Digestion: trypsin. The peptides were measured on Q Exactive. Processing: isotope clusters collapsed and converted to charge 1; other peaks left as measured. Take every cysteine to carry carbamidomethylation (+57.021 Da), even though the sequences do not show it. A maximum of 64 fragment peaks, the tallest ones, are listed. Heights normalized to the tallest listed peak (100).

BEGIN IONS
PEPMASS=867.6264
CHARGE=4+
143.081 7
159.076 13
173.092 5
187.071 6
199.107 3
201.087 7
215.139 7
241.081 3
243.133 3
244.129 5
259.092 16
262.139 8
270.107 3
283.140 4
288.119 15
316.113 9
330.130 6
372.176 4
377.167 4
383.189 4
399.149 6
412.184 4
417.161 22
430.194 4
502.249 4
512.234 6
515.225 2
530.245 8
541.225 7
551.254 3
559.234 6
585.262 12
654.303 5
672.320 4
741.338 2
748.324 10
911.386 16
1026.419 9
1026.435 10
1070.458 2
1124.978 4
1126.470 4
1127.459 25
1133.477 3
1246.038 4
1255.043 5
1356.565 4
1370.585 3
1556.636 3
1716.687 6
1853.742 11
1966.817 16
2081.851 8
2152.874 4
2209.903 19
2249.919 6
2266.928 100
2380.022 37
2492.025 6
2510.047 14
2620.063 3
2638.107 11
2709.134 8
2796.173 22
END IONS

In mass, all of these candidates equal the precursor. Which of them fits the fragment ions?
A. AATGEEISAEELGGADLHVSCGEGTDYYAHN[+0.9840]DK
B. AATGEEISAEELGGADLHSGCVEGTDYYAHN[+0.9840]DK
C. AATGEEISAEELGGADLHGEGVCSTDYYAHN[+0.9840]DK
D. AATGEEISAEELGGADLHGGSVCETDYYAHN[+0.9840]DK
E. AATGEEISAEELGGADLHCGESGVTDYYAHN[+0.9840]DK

Answer: E
Matched b and y ions: 24 for A, 24 for B, 24 for C, 24 for D and 26 for E.

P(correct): 0.99
Identified fragments:
- y21, 2266.93
- y22, 2380.02
- y9, 1127.46
- y26, 2796.17
- int(TGEE), 417.16
- y20, 2209.90
- y7, 911.39
- y17, 1966.82
- int(EE), 259.09
- int(TGE), 288.12
- int(TG), 159.08
- y5, 585.26
- y24, 2638.11
- y16, 1853.74
- y6, 748.32
- y8, 1026.42
- int(GEE), 316.11
- y18, 2081.85
- y2, 262.14
- y25, 2709.13
- b2, 143.08
- int(AE), 201.09
- b6-H2O, 541.23
- int(EI-CO), 215.14
- y21-NH3, 2249.92
- y15, 1716.69
- y23-NH3, 2492.03
- b6, 559.23
- int(AEE), 330.13
- int(GE), 187.07
- b3, 244.13
- b7-H2O, 654.30
- int(AT), 173.09
- y23++, 1255.04
- int(EEI), 372.18
- b4-H2O, 283.14
- y3, 377.17
- b5-H2O, 412.18
- y19, 2152.87
- b7, 672.32
- y21-H2O++, 1124.98
- y23-H2O++, 1246.04
- b5, 430.19
- int(TGE-H2O), 270.11
- y12, 1370.59
- int(EE-H2O), 241.08
- int(EI), 243.13
- y14, 1556.64
- y24-H2O, 2620.06
- b8-H2O, 741.34
- b11-H2O, 1070.46